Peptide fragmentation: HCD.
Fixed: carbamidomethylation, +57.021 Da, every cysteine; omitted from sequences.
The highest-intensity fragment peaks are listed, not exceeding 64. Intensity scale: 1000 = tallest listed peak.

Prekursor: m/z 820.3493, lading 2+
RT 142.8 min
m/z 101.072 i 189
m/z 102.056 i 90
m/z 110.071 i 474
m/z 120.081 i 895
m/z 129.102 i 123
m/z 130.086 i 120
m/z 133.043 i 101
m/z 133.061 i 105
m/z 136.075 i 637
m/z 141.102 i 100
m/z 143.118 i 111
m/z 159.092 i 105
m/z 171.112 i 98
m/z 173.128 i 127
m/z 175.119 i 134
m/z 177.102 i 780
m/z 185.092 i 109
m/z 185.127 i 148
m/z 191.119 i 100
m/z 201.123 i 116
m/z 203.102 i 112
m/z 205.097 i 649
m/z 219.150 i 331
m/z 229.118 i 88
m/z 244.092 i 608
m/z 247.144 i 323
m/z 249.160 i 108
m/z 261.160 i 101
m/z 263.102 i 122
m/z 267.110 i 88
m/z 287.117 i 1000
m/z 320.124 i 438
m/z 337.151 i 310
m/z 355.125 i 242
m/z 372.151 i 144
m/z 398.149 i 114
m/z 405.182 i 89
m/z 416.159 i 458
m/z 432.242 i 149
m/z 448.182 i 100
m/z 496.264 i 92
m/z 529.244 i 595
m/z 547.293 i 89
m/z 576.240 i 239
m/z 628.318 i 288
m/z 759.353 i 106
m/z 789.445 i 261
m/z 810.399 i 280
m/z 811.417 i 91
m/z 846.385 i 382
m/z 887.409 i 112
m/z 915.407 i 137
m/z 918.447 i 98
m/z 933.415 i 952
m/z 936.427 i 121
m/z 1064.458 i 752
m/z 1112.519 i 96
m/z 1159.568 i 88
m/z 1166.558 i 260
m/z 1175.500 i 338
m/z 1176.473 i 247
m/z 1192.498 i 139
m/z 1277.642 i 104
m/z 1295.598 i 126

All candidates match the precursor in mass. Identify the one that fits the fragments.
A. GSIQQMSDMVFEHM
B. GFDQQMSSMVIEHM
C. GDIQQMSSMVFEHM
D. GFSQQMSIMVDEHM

Answer: B

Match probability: 99%
Peak labels: immonium Q 101.072, immonium E 102.056, immonium H 110.071, immonium F 120.081, a2+ 177.102, b2+ 205.097, int(DQ) 244.092, int(FD) 263.102, int(EH) 267.110, y2+ 287.117, b3+ 320.124, int(DQQ) 372.151, y3-H2O+ 398.149, int(SSMV) 405.182, y3+ 416.159, b4+ 448.182, y4+ 529.244, b5+ 576.240, y5+ 628.318, y6+ 759.353, y7+ 846.385, y8-H2O+ 915.407, y8+ 933.415, y9+ 1064.458